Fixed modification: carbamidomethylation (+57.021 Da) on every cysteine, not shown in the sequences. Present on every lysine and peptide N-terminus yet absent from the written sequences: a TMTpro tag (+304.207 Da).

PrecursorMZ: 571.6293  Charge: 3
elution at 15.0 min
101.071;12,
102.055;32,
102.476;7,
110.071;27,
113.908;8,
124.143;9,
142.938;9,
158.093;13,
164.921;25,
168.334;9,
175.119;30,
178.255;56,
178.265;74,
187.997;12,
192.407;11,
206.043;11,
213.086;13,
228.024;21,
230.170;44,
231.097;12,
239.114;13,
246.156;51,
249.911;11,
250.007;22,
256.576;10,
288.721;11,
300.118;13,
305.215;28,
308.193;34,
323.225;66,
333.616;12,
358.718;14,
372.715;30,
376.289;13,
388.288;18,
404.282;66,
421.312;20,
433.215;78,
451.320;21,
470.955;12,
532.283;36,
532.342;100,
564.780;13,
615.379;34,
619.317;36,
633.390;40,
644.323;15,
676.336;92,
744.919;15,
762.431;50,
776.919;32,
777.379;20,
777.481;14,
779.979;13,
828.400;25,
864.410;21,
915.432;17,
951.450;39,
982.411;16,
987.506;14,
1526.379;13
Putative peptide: VQTESSTGSVGSNR
Estimated probability: 99%
Precursor error: -0.0 ppm
Intensity explained: 47%
Bonds covered: 11 of 13
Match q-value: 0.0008
Protein: Protein pelota homolog (Pelo, Q80X73)
Location: 47-60
Precursor neutral mass: 1711.866 Da
Order taken from the database: G11-N13
Peak labels:
  101.071 immonium Q
  102.055 immonium E
  158.093 y1-NH3
  175.119 y1
  213.086 TE-H2O internal
  231.097 TE internal
  305.215 whole tag
  376.289 a1
  404.282 b1
  433.215 y4
  532.283 y5
  532.342 b2
  615.379 b3-H2O
  619.317 y6
  633.390 b3
  676.336 y7
  762.431 b4
  777.379 y8
  864.410 y9
  951.450 y10

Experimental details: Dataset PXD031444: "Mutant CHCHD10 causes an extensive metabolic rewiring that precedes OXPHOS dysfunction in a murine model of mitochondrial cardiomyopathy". The sample under study is from Mus musculus. Sample details: material: heart. The proteins had been digested by trypsin. Mass spectrometer Orbitrap Fusion Lumos, fragmentation HCD.